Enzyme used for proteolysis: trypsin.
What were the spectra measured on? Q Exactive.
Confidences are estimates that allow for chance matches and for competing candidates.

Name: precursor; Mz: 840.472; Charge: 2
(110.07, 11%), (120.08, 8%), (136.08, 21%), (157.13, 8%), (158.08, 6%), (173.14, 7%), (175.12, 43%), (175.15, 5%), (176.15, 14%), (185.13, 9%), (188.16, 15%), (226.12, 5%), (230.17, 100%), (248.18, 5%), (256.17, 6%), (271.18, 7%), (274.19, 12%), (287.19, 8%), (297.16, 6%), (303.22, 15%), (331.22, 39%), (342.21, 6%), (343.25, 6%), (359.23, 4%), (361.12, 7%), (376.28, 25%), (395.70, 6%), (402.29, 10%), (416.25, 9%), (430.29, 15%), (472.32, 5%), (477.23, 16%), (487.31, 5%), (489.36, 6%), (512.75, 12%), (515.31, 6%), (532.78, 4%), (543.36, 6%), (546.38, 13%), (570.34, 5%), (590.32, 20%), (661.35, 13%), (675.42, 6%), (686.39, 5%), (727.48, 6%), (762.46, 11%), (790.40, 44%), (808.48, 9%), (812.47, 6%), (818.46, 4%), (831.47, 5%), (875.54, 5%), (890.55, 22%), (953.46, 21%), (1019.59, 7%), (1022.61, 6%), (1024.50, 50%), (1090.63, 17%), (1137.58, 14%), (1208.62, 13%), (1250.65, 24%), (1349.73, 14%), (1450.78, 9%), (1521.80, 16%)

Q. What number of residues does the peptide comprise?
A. The peptide is 13 residues long.

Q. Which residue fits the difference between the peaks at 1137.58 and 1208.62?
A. Peak-to-peak difference 71.04; matches alanine (A), residue mass 71.04.

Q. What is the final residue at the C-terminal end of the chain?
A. Arginine, R.

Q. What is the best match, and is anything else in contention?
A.
1. [TMT6plex]-TVC[Carbamidomethyl]AEYAIALALR - 99%

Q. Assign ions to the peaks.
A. 175.12 -> y(1)+ +R | 472.32 -> y(4)+ +LAL | 543.36 -> y(5)+ +A | 727.48 -> y(7)+ +AI | 890.55 -> y(8)+ +Y | 1019.59 -> y(9)+ +E | 1090.63 -> y(10)+ +A | 1250.65 -> y(11)+ +C[Carbamidomethyl] | 1349.73 -> y(12)+ +V | 331.22 -> b(1)+ +[TMT6plex]-T | 430.29 -> b(2)+ +V | 590.32 -> b(3)+ +C[Carbamidomethyl] | 661.35 -> b(4)+ +A | 790.40 -> b(5)+ +E | 953.46 -> b(6)+ +Y | 1024.50 -> b(7)+ +A | 1137.58 -> b(8)+ +I | 1208.62 -> b(9)+ +A | 271.18 -> y(2)-NH3+ | 342.21 -> y(3)-NH3+ | 303.22 -> a(1)+ | 402.29 -> a(2)+ | 831.47 -> parent-H2O++ | 185.13 -> internal AI | 256.17 -> internal AIA | 361.12 -> internal C[Carbamidomethyl]AE | 477.23 -> internal EYAI | 136.08 -> imm. Y | 230.17 -> cleaved tag